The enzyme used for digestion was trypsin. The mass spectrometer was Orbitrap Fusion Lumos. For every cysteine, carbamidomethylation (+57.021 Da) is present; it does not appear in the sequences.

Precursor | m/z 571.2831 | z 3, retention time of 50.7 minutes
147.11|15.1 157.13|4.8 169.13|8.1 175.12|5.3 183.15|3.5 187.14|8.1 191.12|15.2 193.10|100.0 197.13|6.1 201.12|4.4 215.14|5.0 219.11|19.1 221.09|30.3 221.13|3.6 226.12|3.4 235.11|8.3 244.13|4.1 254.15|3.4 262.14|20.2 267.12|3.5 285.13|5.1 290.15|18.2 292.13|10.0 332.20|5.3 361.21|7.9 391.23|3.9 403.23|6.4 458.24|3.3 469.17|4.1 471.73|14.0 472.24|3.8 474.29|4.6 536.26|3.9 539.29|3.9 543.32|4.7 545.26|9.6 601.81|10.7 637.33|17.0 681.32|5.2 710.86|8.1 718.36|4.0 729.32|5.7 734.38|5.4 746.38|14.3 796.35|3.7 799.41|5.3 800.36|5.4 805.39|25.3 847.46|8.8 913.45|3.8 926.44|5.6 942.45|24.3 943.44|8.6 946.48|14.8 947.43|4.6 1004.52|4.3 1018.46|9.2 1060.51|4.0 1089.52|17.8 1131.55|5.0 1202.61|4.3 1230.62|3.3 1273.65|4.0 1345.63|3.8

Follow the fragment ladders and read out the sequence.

The precursor m/z of 571.2831 at charge 3+ translates to a neutral mass of 1710.827 Da.

In the y series, reading runs from the C-terminus and begins at water plus a proton (19.018):
y1 147.11: +128.09 = K
y2 262.14: +115.03 = D
y3 361.21: +99.07 = V
y4 474.29: +113.08 = L/I
y6 718.36: +244.07 = maybe D + E, or M(+15.99) + P; order not shown
y7 805.39: +87.03 = S
y8 942.45: +137.06 = H
y9 1089.52: +147.07 = F
y10 1202.61: +113.09 = L/I
y11 1273.65: +71.04 = A
How far from the last y ion to MH+? 438.18 = a gap (residues unknown)

Start at 1.007 (a proton) and follow the b series from the N-terminus:
b2 221.09: +220.08 = maybe G + Y; order not shown
b3 292.13: +71.04 = A

Joining the ladders at b 292.13 and y 1273.65: 147.06 = F

That gives [220.08 Da]AFALFHS[244.07 Da]LVDK; these steps do not settle the rest. L is written for L/I.

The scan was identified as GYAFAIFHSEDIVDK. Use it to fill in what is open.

- GY: calculated 220.085, observed 220.08
- ED: calculated 244.070, observed 244.07
Whole peptide: calculated 1710.825 Da, measured 1710.827.

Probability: 0.99
Peak labels: y1+ (147.11), internal AF-CO (191.12), a2+ (193.10), internal AF (219.11), b2+ (221.09), internal YA (235.11), y2-H2O+ (244.13), y2+ (262.14), internal FH (285.13), internal AFA (290.15), b3+ (292.13), internal FAI (332.20), y3+ (361.21), internal AFAI (403.23), internal HSED (469.17), y8++ (471.73), y4+ (474.29), y9-H2O++ (536.26), y9++ (545.26), y10++ (601.81), y11++ (637.33), y12++ (710.86), y6+ (718.36), y13++ (746.38), y7+ (805.39), y8+ (942.45), y9+ (1089.52), y10+ (1202.61), y11+ (1273.65)